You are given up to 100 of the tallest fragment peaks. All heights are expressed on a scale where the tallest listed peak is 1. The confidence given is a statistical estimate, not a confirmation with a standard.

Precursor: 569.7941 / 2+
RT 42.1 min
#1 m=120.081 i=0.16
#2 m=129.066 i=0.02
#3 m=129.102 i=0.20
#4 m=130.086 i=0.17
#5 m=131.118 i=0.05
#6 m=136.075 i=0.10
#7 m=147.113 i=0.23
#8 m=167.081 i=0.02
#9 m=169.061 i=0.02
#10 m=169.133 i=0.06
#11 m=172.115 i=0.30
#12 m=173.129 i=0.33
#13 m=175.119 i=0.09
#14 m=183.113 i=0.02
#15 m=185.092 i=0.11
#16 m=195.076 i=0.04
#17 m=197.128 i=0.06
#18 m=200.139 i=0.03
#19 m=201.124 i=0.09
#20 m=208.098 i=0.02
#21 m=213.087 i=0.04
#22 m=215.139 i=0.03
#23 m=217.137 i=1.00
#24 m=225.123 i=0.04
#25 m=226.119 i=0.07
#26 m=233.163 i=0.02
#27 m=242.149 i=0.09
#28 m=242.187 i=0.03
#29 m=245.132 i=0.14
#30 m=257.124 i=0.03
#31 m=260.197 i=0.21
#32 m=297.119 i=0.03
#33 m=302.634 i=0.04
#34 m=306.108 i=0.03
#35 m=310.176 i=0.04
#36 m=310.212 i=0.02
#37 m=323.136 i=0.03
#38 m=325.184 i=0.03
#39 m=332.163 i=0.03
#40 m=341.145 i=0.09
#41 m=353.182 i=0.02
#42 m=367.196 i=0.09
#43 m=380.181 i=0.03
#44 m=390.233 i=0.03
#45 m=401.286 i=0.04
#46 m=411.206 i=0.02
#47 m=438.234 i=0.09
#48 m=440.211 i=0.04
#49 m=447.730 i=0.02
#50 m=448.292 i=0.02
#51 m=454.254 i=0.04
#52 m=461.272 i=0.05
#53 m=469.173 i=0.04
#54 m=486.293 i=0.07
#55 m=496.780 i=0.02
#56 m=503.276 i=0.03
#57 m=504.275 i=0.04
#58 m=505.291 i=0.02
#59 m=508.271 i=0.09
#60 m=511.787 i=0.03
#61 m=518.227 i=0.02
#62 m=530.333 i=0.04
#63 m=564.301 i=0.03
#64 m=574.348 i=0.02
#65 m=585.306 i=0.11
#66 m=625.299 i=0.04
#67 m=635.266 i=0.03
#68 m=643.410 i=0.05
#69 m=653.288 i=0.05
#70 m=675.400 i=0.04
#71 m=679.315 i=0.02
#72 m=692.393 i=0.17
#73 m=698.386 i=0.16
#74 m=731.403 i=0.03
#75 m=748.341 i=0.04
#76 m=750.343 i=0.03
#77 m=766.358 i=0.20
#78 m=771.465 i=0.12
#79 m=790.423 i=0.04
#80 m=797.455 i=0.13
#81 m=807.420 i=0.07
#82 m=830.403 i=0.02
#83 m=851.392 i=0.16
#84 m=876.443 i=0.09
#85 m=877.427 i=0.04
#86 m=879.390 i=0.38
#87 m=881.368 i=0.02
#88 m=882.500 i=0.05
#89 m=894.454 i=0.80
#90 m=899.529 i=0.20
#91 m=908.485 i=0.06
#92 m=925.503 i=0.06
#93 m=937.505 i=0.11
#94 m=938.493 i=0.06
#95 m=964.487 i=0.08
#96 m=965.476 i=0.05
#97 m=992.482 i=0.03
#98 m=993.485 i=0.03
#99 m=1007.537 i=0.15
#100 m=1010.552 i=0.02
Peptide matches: {"MISDAIPELK and a sodium ion in place of a proton (+21.982 Da), position not fixed by the fragments": 0.90}
Organism: Homo sapiens
Precursor neutral mass: 1137.574 Da
Peaks accounted for: 129.10 y1-H2O, 130.09 y1-NH3, 147.11 y1, 173.13 int. IS-CO, 183.11 int. IS-H2O, 201.12 int. IS, 217.14 a2, 242.19 y2-H2O, 245.13 b2, 260.20 y2, 332.16 b3, 447.73 y8 2+, 469.17 b4, 486.29 y4, 504.28 y9 2+, 625.30 a6, 653.29 b6, 750.34 b7, 807.42 y7, 851.39 a8, 876.44 y8-H2O, 877.43 y8-NH3, 879.39 b8, 894.45 y8, 992.48 b9, 993.49 b9 M+1, 1007.54 y9

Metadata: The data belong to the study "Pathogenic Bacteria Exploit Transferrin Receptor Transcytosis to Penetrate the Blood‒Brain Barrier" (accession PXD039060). Material from Homo sapiens was analysed. Experimental condition: strain: HBMEC (human brain microvascular endothelial cells). enzyme=trypsin. Acquisition: HCD on Q Exactive HF.